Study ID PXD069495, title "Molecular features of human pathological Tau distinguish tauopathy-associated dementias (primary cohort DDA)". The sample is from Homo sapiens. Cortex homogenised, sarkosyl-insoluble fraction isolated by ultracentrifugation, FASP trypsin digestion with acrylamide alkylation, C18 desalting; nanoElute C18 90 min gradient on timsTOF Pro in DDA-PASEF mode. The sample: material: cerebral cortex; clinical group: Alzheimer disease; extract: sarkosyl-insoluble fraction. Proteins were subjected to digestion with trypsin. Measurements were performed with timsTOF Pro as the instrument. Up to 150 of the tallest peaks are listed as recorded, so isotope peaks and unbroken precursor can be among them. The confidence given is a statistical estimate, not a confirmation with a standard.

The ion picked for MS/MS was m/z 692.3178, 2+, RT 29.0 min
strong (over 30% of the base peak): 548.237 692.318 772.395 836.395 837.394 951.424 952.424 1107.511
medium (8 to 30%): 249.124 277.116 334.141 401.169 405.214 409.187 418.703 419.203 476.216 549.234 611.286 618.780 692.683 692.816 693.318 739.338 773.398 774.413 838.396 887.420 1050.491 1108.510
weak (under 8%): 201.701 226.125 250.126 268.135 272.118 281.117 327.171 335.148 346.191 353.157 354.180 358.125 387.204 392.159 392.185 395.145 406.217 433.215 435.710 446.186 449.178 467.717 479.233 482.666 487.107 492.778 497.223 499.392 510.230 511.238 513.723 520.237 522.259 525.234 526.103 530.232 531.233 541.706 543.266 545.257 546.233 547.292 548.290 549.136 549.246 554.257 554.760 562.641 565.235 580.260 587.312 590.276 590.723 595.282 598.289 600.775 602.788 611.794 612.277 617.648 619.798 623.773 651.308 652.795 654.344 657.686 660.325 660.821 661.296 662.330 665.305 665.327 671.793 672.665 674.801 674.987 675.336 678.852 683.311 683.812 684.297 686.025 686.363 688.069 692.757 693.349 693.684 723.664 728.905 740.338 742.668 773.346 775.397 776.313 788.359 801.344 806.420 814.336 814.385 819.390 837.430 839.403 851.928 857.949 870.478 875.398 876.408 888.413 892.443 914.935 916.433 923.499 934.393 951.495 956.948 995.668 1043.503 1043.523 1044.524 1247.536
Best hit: FEGVDPQTTSM[+15.9949]R
Confidence: very high
Mods: oxidation on M11 | Elemental formula: C57H90N16O22S | Calculated mass: 1382.6136 Da | Error: +5.4 ppm | Share of listed intensity explained: 67% | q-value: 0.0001 | Taxon: Homo sapiens | Order not fixed by the main ion series: S10-R12
Marked peaks:
ion	m/z
y3+	409.19
y4+	510.23
y5+	611.29
y6+	739.34
y7+	836.40
y7++	418.70
y8+	951.42
y8++	476.22
y9+	1050.49
y10+	1107.51
y10++	554.26
y11++	618.78
b2+	277.12
b3+	334.14
b4+	433.22
b5+	548.24
b7+	773.35
y3-NH3+	392.16
y7-CH4SO+	772.40
y8-CH4SO+	887.42
y8-NH3+	934.39
y10-CH4SO++	522.26
y10-H2O++	545.26
b5-H2O+	530.23
a2+	249.12
a4+	405.21
precursor-H2O++	683.31
precursor-NH3++	683.81
precursor++	692.32
internal EGVD	401.17
a2+ isotope	250.13
b3+ isotope	335.15
a4+ isotope	406.22
y7++ isotope	419.20
b5-H2O+ isotope	531.23
y10++ isotope	554.76
precursor++ isotope	692.82
precursor++ 2nd isotope	693.32
y6+ isotope	740.34
y7-CH4SO+ isotope	773.40
y7+ isotope	837.39
y7+ 2nd isotope	838.40
y7+ 3rd isotope	839.40
y8+ isotope	952.42
y10+ isotope	1108.51